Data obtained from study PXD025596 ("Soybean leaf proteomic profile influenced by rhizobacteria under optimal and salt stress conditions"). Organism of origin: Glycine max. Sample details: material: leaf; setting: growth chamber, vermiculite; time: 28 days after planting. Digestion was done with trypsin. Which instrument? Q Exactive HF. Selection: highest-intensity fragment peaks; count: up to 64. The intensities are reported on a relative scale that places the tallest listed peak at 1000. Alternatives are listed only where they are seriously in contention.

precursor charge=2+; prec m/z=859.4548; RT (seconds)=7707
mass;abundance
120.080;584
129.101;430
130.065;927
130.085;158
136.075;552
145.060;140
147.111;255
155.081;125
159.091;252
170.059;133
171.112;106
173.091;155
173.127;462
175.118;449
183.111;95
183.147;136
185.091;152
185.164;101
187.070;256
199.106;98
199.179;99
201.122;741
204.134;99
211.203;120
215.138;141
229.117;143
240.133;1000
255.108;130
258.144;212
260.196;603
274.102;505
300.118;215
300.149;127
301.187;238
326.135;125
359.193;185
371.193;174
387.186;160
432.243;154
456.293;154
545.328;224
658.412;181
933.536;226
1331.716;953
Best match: LSGEPSDVFQLLGDIK
Certainty: 99%
Chemical formula: C77H124N18O26
Calculated mass: 1716.8934 Da
Backbone bonds with an ion: 9 of 15
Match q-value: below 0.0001
From protein: Uncharacterized protein (LOC100817294, I1LEI1)
Protein positions: 148-163
Organism: Glycine max
Order not shown by the fragments: L1-S2, P5-V8, F9-Q10, G13-D14
Peak labels:
imm F: 120.080
y1-H2O: 129.101
y1-NH3: 130.085
int. SG: 145.060
y1: 147.111
int. LG: 171.112
a2: 173.127
b2-H2O: 183.111
int. PS: 185.091
int. GE: 187.070
b2: 201.122
int. DI: 229.117
b3-H2O: 240.133
b3: 258.144
y2: 260.196
int. SGE: 274.102
int. PSD: 300.118
a4: 359.193
b4: 387.186
y4: 432.243
y5: 545.328
y6: 658.412
y8: 933.536
y12: 1331.716